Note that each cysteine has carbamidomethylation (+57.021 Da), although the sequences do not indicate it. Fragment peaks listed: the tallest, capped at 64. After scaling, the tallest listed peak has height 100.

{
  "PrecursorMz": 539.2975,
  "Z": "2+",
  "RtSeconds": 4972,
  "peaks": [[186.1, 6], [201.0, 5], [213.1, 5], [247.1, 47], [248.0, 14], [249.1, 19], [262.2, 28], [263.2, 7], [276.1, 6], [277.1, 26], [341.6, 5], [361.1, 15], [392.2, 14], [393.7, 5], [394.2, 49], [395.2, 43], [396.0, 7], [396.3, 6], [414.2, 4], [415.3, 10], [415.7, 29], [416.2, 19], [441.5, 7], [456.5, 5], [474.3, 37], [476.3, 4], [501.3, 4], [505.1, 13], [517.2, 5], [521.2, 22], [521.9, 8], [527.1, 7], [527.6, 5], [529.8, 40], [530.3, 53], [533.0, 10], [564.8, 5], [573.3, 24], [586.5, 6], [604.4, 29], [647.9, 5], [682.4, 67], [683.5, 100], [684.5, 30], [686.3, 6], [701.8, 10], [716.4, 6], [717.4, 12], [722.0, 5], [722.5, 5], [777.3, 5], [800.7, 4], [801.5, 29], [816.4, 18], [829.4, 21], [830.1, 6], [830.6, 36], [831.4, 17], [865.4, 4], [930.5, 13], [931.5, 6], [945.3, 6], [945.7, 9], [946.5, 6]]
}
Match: FEDLVLVSR (confident)
PTMs: none
Precursor mass error: -5.7 ppm
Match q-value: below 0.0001
Protein: Phytanoyl-CoA dioxygenase (AB1Y20_011167, A0AB34IMK7)
Precursor neutral mass: 1076.580 Da
Ion assignments: 249.1 = a(2); 262.2 = y(2); 277.1 = b(2); 361.1 = y(3); 392.2 = b(3); 474.3 = y(4); 505.1 = b(4); 530.3 = precursor-H2O++; 573.3 = y(5); 604.4 = b(5); 717.4 = b(6); 801.5 = y(7); 816.4 = b(7); 930.5 = y(8); 931.5 = y(8) M+1

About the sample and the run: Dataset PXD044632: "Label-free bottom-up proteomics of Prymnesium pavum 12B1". The specimen is from Prymnesium parvum. Conditions of this sample: strain: 12B1; material: lyophilized cell pellet; extract: tryptic peptides (urea/SDS lysate). Protein digestion was performed with trypsin. Fragmentation by CID; spectra measured on Orbitrap Fusion. Fragment masses are of low resolution, good to about 0.5 m/z.